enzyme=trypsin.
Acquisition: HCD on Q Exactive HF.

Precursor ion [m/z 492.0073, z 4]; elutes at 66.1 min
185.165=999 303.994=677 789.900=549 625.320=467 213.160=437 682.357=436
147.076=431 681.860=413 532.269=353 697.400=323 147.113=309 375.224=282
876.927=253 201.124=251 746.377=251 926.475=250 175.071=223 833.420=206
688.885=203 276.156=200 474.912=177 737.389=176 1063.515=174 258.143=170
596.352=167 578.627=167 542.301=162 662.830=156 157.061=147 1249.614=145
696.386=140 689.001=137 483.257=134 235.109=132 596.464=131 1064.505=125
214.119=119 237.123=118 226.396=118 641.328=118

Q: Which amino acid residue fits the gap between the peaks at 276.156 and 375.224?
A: gap=99.068; residue=valine (V); residue mass=99.068

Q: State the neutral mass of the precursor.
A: Subtract 1.00728 from the m/z and multiply the result by 4: 1964.000 Da.

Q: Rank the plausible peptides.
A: VLSSSEISVHWEHVVEK
Confidence: 0.99

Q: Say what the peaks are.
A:
m/z 147.076: int. SS-28
m/z 147.113: y1
m/z 157.061: int. SS-18
m/z 175.071: int. SS
m/z 185.165: a2
m/z 201.124: int. LS
m/z 213.160: b2
m/z 258.143: y2-18
m/z 276.156: y2
m/z 375.224: y3
m/z 532.269: y8(2+)
m/z 625.320: y10(2+)
m/z 681.860: y11(2+)
m/z 682.357: y11(2+) isotope
m/z 737.389: y12-18(2+)
m/z 789.900: y13(2+)
m/z 833.420: y14(2+)
m/z 876.927: y15(2+)
m/z 926.475: y7

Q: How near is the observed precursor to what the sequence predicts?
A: A theoretical m/z of 492.0074 puts the error at -0.1 ppm.